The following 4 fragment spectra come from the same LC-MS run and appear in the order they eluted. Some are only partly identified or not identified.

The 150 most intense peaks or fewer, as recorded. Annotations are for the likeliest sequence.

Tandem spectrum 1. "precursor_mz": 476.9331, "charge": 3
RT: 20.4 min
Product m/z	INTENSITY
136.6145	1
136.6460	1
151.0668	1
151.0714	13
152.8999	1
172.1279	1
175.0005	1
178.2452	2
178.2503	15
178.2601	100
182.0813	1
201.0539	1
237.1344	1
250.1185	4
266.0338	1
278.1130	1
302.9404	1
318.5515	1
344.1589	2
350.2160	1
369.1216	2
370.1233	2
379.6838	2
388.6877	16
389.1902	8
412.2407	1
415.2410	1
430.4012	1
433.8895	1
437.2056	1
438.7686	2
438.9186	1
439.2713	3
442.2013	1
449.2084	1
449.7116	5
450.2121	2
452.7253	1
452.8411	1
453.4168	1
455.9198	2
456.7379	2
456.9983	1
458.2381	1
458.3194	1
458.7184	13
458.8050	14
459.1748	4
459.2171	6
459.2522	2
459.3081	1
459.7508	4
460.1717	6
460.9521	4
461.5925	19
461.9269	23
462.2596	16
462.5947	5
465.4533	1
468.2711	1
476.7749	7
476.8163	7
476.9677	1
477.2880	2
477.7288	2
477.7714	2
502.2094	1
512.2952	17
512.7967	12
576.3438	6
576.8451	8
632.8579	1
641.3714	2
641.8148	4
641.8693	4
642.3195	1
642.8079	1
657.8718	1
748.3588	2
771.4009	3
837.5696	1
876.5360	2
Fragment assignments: no ion series assigned
ID: not identified

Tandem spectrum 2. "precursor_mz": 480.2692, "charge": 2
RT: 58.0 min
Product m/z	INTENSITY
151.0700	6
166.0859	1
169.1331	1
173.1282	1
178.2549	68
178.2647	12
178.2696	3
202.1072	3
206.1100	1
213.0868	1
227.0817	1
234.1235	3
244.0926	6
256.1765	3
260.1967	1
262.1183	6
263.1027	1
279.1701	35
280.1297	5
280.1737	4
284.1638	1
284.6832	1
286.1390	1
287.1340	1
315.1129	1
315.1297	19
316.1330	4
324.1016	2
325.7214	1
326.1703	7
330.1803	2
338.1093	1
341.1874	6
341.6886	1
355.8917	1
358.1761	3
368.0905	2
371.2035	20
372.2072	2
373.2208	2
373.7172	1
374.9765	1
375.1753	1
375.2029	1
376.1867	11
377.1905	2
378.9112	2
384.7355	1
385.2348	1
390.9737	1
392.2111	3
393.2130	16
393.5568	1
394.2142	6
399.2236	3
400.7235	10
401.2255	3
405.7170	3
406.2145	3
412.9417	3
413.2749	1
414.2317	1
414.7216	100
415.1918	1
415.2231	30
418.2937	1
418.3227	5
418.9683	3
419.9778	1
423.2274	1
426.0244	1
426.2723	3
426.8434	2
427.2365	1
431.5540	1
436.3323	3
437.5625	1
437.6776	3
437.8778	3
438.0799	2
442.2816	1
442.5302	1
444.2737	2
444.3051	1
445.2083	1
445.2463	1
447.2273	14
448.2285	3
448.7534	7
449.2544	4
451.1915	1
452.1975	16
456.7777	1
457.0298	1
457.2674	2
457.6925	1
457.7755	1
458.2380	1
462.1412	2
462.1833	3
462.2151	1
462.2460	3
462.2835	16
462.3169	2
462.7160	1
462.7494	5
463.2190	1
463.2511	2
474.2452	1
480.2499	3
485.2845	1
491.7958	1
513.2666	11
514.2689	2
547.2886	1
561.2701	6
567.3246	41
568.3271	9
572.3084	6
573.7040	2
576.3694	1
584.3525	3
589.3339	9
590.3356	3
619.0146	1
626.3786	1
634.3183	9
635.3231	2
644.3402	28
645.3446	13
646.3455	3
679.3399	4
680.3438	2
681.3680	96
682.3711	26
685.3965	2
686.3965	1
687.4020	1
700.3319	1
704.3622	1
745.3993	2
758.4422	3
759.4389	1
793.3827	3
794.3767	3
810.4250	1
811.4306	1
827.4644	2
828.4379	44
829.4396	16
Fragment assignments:
- 279.1701: y2 +FL
- 393.2130: y3 +N
- 589.3339: y5 +PV
- 371.2035: b4
- 567.3246: b6 +PV
- 284.1638: b6²⁺
- 681.3680: b7 +N
- 341.1874: b7²⁺
- 828.4379: b8 +F
- 414.7216: b8²⁺
- 375.2029: y3-H2O
- 376.1867: y3-NH3
- 572.3084: y5-NH3
- 810.4250: b8-H2O
- 405.7170: b8-H2O²⁺
- 234.1235: int(NF-CO)
- 262.1183: int(NF)
- 458.2380: int(PVNF)
- 280.1737: y2 iso1
- 341.6886: b7²⁺ iso1
- 372.2072: b4 iso1
- 377.1905: y3-NH3 iso1
- 394.2142: y3 iso1
- 406.2145: b8-H2O²⁺ iso1
- 415.2231: b8²⁺ iso1
- 568.3271: b6 iso1
- 590.3356: y5 iso1
- 682.3711: b7 iso1
- 811.4306: b8-H2O iso1
- 829.4396: b8 iso1
ID: AKNGPVNFL
Reliability: 0.55
Next best: AKNGVPNFL (0.15); something unlisted (0.30)

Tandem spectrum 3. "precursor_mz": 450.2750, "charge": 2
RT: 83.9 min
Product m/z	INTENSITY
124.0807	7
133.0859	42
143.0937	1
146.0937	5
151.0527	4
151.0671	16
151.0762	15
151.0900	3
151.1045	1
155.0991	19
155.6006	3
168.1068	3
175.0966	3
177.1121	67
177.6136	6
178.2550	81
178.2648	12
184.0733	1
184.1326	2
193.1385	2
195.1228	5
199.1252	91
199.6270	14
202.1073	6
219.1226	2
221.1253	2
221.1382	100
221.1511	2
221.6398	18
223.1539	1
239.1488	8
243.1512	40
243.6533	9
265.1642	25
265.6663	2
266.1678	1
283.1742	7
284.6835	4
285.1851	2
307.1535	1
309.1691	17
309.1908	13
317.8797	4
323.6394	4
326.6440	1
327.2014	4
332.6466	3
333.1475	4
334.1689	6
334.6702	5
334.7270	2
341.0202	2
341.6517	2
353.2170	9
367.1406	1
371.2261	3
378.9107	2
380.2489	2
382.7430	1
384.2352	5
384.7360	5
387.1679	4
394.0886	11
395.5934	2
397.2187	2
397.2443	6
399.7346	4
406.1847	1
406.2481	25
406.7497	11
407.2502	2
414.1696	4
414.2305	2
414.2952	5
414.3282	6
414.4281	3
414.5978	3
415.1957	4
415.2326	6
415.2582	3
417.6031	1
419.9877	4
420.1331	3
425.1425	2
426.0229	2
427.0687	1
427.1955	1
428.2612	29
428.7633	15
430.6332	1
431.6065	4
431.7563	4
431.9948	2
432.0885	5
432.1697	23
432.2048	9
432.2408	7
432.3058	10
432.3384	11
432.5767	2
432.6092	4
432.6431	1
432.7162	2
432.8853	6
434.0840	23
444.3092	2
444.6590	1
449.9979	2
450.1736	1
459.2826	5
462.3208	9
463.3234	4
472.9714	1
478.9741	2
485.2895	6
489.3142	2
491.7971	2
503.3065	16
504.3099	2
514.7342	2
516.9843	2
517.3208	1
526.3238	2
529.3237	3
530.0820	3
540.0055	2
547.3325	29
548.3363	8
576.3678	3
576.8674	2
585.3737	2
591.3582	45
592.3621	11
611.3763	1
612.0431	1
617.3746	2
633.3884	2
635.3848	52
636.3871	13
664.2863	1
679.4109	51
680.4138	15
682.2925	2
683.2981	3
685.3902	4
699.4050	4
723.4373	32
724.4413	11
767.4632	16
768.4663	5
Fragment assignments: no ion series assigned
ID: no confident match

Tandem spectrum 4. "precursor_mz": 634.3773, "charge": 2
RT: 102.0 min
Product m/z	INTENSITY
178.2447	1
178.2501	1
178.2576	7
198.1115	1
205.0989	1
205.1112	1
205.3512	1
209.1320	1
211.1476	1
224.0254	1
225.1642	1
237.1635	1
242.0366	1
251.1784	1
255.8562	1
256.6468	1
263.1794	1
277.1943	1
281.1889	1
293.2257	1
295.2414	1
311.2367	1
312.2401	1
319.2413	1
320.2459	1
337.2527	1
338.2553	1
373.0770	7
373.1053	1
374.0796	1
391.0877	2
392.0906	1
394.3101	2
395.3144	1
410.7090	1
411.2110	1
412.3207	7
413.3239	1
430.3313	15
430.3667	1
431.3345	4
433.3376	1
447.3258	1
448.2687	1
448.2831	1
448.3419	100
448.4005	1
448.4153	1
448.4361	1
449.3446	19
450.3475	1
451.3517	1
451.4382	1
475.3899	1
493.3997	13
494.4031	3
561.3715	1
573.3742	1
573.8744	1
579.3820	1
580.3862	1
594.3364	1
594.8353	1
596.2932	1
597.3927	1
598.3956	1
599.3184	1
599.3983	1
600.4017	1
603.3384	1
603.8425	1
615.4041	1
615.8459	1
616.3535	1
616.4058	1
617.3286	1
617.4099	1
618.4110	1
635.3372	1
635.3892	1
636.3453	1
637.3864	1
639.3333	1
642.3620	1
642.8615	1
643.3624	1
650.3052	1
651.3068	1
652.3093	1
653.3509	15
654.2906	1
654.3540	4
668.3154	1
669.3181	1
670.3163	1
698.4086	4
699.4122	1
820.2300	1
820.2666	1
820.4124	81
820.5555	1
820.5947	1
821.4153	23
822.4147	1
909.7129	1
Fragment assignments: no ion series assigned
ID: no reliable match

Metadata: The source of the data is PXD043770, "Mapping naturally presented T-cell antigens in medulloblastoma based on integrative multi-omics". The sample analysed here came from Homo sapiens. The sample: material: brain tumor tissue; clinical group: medulloblastoma; extract: HLA class I immunoprecipitation (W6/32). Data were acquired on peptides that had not been treated with a protease. Fragmentation by CID; spectra measured on Orbitrap Fusion Lumos.